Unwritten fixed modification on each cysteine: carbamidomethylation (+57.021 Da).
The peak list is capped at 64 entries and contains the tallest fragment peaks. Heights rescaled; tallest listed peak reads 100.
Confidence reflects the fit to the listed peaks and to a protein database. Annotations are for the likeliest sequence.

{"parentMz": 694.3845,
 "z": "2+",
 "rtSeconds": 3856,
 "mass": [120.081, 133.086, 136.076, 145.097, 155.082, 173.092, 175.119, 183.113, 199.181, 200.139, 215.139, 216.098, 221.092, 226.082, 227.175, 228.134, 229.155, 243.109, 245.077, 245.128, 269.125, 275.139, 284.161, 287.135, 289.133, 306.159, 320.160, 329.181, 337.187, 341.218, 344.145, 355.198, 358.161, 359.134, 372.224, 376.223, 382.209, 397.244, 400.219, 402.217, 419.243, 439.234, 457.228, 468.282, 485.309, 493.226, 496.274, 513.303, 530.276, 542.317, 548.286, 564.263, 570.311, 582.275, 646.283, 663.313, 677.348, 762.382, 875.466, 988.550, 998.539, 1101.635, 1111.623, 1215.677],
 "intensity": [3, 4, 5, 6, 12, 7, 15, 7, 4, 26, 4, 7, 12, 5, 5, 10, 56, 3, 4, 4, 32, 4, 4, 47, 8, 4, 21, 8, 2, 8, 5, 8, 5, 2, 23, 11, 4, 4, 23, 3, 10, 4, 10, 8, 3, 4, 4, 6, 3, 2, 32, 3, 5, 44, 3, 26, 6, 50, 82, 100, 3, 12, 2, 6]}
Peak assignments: 175.119 -> y1; 306.159 -> y2; 419.243 -> y3; 548.286 -> y4; 663.313 -> y5; 762.382 -> y6; 875.466 -> y7; 988.550 -> y8; 1101.635 -> y9; 1215.677 -> y10; 173.092 -> b2; 287.135 -> b3; 400.219 -> b4; 513.303 -> b5; 289.133 -> y2-NH3; 402.217 -> y3-NH3; 530.276 -> y4-H2O; 646.283 -> y5-NH3; 542.317 -> y9-H2O^2; 155.082 -> b2-H2O; 269.125 -> b3-H2O; 382.209 -> b4-H2O; 496.274 -> b5-NH3; 145.097 -> a2; 372.224 -> a4; 485.309 -> a5; 199.181 -> IL-CO internal; 200.139 -> NI-CO internal; 216.098 -> TN internal; 227.175 -> IL internal; 228.134 -> NI internal; 245.077 -> DE internal; 329.181 -> TNI internal; 341.218 -> NIL internal; 344.145 -> VDE internal; 358.161 -> DEI internal; 457.228 -> LVDE internal
ID: ATNILLVDEIMR
Match probability: 0.99
Other candidates: nothing close
Chemical formula: C60H106N16O19S; Theoretical neutral mass: 1386.7541 Da; Precursor error: +0.3 ppm; Explained intensity: 72%; Bonds covered: 10 of 11; Stretches of unproven order: A1-T2

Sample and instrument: The material is from Homo sapiens. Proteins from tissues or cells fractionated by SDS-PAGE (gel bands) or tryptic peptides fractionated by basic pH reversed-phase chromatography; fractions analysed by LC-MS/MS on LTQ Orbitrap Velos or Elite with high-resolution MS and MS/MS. Conditions of this sample: clinical group: histologically normal; time: adult; material: monocytes; extract: basic reversed-phase peptide fractionation; method: basic reversed-phase fractionation, LTQ Orbitrap Elite; fraction: 20. Precursors were fragmented using HCD.